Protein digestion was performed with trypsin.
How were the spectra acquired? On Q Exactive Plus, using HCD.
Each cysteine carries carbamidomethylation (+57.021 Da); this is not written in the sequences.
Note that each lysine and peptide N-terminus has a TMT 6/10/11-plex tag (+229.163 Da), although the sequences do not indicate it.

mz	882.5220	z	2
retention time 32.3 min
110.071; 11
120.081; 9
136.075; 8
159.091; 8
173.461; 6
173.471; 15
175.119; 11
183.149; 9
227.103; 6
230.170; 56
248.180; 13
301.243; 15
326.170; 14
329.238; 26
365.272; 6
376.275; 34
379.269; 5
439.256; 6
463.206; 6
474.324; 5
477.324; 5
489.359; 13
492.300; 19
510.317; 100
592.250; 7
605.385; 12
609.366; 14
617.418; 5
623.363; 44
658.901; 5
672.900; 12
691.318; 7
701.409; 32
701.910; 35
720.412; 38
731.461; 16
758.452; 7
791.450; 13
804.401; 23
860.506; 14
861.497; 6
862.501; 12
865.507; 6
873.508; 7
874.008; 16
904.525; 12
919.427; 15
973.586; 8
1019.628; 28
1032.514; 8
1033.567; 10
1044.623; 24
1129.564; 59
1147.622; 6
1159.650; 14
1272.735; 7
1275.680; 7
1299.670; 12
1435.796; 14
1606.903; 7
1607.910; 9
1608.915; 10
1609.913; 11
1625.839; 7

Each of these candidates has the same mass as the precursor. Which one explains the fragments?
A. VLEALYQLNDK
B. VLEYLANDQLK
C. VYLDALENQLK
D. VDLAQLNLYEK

Best fit: C
Matched fragment ions of the b and y series: 3 for A, 7 for B, 19 for C and 3 for D.

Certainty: probable, 90%
Labelled peaks: whole tag at 230.170, b4 at 720.412, y1 at 376.275, b1 at 329.238, y7 at 1044.623, b2 at 492.300, precursor-NH3++ at 874.008, y4 at 731.461, a1 at 301.243, y8 at 1159.650, y10 at 1435.796, y5 at 860.506, y2 at 489.359, b5 at 791.450, b6 at 904.525, b3 at 605.385, b7 at 1033.567, y6 at 973.586, immonium Y at 136.075, y9 at 1272.735, precursor-H2O++ at 873.508, b9 at 1275.680, b8 at 1147.622, y3 at 617.418
Probably mixed in: KGLFDPEVGIPLDLVEQCR, 3+, precursor 881.82. Ions: y1 at 175.119, y3 at 463.206, y4 at 592.250, y5 at 691.318, y6 at 804.401, y7 at 919.427, b5 at 1019.628, y8 at 1032.514, y9 at 1129.564, y11 at 1299.670